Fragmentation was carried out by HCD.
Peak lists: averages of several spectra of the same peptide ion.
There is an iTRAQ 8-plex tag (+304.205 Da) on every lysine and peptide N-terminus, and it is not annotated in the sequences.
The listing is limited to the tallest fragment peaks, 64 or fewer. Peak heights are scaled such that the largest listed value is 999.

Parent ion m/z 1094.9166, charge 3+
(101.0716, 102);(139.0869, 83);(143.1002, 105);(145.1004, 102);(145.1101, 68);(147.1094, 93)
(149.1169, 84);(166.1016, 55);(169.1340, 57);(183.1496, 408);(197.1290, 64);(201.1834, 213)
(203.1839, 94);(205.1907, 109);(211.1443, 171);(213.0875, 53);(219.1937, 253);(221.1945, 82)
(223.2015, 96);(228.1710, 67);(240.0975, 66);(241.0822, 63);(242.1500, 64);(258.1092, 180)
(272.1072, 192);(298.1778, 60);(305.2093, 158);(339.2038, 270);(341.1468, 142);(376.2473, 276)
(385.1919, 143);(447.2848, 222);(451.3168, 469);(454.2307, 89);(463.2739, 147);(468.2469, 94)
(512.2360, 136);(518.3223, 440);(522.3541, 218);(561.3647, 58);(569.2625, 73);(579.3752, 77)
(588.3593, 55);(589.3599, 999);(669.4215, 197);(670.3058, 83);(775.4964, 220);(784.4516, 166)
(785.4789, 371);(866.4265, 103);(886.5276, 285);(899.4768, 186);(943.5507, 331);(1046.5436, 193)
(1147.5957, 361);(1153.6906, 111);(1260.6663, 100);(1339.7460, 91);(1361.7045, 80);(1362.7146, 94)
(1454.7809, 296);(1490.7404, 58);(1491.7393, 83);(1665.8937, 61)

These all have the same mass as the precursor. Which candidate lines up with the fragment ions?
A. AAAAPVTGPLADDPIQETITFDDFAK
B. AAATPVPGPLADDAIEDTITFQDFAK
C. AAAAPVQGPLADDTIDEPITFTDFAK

Option A: AAAAPVTGPLADDPIQETITFDDFAK. Matched b and y ion counts: 19 for A, 8 for B and 9 for C.

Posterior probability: 99%
Fragment ions: y1 +K 451.3168 | y2 +A 522.3541 | y3 +F 669.4215 | y4 +D 784.4516 | y5 +D 899.4768 | y6 +F 1046.5436 | y7 +T 1147.5957 | y8 +I 1260.6663 | y9 +T 1361.7045 | b1 +A 376.2473 | b2 +A 447.2848 | b3 +A 518.3223 | b4 +A 589.3599 | b6 +PV 785.4789 | b7 +T 886.5276 | b8 +G 943.5507 | b10 +PL 1153.6906 | b12 +AD 1339.7460 | b13 +D 1454.7809 | a4 561.3647 | int. PV-CO 169.1340 | int. PL-CO 183.1496 | int. PV 197.1290 | int. PL 211.1443 | int. DP 213.0875 | int. QE-H2O 240.0975 | int. IQ 242.1500 | int. QE 258.1092 | int. PVT 298.1778 | int. PIQ 339.2038 | int. DPIQ 454.2307 | int. PIQE 468.2469 | int. PLADD 512.2360 | imm(Q) 101.0716 | intact tag 305.2093 | y9 isotope 1362.7146